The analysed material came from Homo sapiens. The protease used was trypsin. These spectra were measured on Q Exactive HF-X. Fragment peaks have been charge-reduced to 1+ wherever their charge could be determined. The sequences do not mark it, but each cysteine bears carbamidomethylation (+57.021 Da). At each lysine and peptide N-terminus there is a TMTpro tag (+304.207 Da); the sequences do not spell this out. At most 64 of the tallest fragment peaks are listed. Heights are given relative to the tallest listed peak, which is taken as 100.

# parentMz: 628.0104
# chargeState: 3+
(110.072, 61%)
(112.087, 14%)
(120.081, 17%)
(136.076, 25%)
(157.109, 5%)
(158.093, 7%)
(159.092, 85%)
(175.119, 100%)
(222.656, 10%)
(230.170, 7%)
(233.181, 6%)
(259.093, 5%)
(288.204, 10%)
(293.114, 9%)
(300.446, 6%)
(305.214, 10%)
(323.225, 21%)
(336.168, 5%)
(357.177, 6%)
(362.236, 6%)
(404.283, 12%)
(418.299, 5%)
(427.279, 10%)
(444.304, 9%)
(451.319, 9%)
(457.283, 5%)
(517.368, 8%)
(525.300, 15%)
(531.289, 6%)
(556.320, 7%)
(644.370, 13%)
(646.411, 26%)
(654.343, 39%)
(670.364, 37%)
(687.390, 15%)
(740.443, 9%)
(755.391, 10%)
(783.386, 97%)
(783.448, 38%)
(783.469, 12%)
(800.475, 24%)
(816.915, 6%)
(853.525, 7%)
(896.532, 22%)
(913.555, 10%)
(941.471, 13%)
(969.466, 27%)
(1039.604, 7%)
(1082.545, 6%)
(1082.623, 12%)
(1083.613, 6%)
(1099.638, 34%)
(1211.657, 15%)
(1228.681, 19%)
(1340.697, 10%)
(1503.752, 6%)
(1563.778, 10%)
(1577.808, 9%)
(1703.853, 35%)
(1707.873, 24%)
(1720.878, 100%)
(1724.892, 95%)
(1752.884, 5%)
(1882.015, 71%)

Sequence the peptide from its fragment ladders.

With m/z 628.0104 and charge 3+, the precursor has a neutral mass of 1881.009 Da.

y ladder, starting at 19.018 for water plus a proton, read from the C-terminus:
y1 175.119: +156.101 = R
y3 444.304: +269.185 = possibly L/I + R (order not shown)
y5 687.390: +243.086 = possibly D + Q, or E + N, or G + W (order not shown)
y6 800.475: +113.085 = L/I
y7 913.555: +113.080 = L/I
y8 1099.638: +186.083 = W
y9 1228.681: +129.043 = E
Delta mass, final y ion to intact peptide (MH+): 653.34 = possibly W + Y, after taking off the terminal +304.21 (order not shown)

b series (read from the N-terminus; start 1.007, a proton):
b1 362.236: +361.229 = G with the terminal +304.21
b2 525.300: +163.064 = Y
b3 654.343: +129.043 = E
b4 783.386: +129.043 = E
b5 969.466: +186.080 = W
b6 1082.545: +113.079 = L/I

Together the steps give GYEEWLL[243.086 Da][269.185 Da]R, with each open stretch written as its mass. Any L could be I.

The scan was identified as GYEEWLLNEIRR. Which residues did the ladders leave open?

NE weighs 243.086, for the gap of 243.086.
IR weighs 269.185, for the gap of 269.185.
Its calculated mass is 1881.007 Da, and the precursor gives 1881.009.

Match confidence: 0.99
Peak identities:
immonium R-NH3: 112.087
immonium Y: 136.076
y1-H2O: 157.109
y1-NH3: 158.093
immonium W: 159.092
y1: 175.119
y3++: 222.656
EE internal: 259.093
YE internal: 293.114
whole tag: 305.214
LNE internal: 357.177
b1: 362.236
y3-NH3: 427.279
y3: 444.304
y7++: 457.283
b2: 525.300
y4-NH3: 556.320
b3: 654.343
y5-NH3: 670.364
y5: 687.390
a4: 755.391
b4: 783.386
y6-NH3: 783.448
y6: 800.475
y7-NH3: 896.532
y7: 913.555
a5: 941.471
b5: 969.466
b6: 1082.545
y8: 1099.638
y9-NH3: 1211.657
y9: 1228.681
y10-NH3: 1340.697
y11-NH3: 1503.752
prec: 1882.015